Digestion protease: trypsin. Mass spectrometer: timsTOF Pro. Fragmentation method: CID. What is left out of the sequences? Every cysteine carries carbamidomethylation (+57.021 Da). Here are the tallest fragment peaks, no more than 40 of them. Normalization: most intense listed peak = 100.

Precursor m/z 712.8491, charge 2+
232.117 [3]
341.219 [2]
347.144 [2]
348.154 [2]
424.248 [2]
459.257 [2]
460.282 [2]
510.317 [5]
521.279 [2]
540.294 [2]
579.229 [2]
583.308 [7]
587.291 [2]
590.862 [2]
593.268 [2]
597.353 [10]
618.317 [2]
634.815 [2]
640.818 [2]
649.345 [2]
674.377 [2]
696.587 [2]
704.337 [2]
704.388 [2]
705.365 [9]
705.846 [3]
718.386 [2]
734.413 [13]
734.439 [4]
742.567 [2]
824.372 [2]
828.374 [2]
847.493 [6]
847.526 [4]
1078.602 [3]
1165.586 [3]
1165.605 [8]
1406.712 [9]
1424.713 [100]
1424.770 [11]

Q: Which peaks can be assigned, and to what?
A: 510.317 (y4); 597.353 (y5); 734.413 (y6); 847.493 (y7); 424.248 (y7²⁺); 1165.586 (y10); 583.308 (y10²⁺); 347.144 (b3); 232.117 (a2); 704.337 (p-NH3²⁺)

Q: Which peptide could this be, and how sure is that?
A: CVSCAIHSHVVR, 0.99